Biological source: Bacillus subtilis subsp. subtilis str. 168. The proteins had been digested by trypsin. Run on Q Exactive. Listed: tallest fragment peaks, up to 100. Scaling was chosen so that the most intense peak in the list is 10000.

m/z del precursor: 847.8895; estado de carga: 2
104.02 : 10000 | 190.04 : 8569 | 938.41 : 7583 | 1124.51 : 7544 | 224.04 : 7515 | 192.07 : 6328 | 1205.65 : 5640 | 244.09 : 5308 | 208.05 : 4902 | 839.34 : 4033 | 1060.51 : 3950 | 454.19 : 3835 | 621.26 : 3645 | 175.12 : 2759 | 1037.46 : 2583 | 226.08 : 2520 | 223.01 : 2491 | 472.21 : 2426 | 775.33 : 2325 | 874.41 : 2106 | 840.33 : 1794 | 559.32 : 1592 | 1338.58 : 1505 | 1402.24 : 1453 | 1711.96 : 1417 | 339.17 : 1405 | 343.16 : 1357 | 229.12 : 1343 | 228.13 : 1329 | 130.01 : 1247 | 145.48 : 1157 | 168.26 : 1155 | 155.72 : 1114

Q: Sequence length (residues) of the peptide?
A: The peptide is 15 residues long.

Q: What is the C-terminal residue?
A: R (arginine).

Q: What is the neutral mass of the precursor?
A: Using (m/z − 1.00728) × 2, the mass is 1693.764 Da.

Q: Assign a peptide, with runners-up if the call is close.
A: ENIDVSVVSMPSM[Oxidation]DR
Confidence in the match: very strong, 98%

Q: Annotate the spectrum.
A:
175.12  y1
226.08  b2-H2O
244.09  b2
339.17  b3-H2O
343.16  NID internal
454.19  b4-H2O
472.21  b4
621.26  y5
839.34  y7
874.41  y8-CH4SO
938.41  y8
1037.46  y9
1060.51  y10-CH4SO
1124.51  y10
1338.58  y12

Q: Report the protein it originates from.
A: Transketolase (tkt, P45694), residues 576 to 590.

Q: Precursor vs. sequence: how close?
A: Since the calculated m/z is 847.8898, the error works out to -0.4 ppm.